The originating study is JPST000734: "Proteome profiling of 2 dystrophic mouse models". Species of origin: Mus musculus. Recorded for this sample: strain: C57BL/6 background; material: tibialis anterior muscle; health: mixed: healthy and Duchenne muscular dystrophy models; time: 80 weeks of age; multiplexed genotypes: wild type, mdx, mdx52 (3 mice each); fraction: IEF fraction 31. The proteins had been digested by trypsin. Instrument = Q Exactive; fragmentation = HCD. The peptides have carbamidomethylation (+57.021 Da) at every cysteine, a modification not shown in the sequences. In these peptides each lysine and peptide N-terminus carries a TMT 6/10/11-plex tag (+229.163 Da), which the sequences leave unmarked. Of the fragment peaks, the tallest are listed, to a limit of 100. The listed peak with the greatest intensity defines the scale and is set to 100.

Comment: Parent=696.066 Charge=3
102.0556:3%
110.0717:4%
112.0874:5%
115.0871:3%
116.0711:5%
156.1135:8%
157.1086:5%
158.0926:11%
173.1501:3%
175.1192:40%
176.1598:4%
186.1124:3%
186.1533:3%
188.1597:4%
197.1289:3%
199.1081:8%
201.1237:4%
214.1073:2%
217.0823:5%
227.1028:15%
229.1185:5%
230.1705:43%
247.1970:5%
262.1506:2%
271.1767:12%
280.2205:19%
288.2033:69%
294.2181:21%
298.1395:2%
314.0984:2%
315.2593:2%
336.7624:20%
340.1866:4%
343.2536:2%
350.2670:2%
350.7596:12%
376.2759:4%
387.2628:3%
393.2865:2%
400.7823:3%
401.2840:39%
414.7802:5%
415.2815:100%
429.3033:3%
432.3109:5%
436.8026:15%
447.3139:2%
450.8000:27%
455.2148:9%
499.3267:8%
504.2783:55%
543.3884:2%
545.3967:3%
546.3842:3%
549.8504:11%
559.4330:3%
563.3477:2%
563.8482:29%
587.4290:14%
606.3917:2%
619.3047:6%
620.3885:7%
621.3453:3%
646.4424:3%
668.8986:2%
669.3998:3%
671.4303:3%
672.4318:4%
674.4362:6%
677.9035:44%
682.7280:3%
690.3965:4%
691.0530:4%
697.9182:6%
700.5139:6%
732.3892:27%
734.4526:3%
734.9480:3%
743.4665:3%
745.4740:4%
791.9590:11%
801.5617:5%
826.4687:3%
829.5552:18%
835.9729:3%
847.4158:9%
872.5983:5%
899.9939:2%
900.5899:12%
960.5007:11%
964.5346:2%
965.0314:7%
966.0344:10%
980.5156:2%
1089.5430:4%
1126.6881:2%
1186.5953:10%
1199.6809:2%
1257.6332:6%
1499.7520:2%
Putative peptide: KLEAPELDLDSELR (0.99)
Mods: only the fixed ones | Chemical formula: C86[13C]8H158N20[15N]2O30 | Calculated mass: 2085.1723 Da | Matched intensity: 73% | Bonds covered: 12 of 13 | Observed mass: 2085.176 Da | Residues the ladder does not order: S11-E12
Fragment assignments: 175.1192 y1; 288.2033 y2; 504.2783 y4; 619.3047 y5; 732.3892 y6; 847.4158 y7; 960.5007 y8; 1089.5430 y9; 1186.5953 y10; 1257.6332 y11; 1499.7520 y13; 587.4290 b1; 294.2181 b1(2+); 700.5139 b2; 350.7596 b2(2+); 829.5552 b3; 415.2815 b3(2+); 900.5899 b4; 450.8000 b4(2+); 499.3267 b5(2+); 1126.6881 b6; 563.8482 b6(2+); 620.3885 b7(2+); 677.9035 b8(2+); 734.4526 b9(2+); 791.9590 b10(2+); 899.9939 b12(2+); 157.1086 y1-H2O; 158.0926 y1-NH3; 271.1767 y2-NH3; 668.8986 b8-H2O(2+); 826.4687 b11-H2O(2+); 559.4330 a1; 801.5617 a3; 872.5983 a4; 690.3965 prec-NH3(3+); 199.1081 int(PE-CO); 201.1237 int(LD-CO); 217.0823 int(SE); 227.1028 int(PE); 229.1185 int(LD); 298.1395 int(EAP); 340.1866 int(PEL); 455.2148 int(PELD); 102.0556 imm. E; 112.0874 imm. R-NH3; 230.1705 tag ion; 669.3998 b8-H2O(2+)+i; 734.9480 b9(2+)+i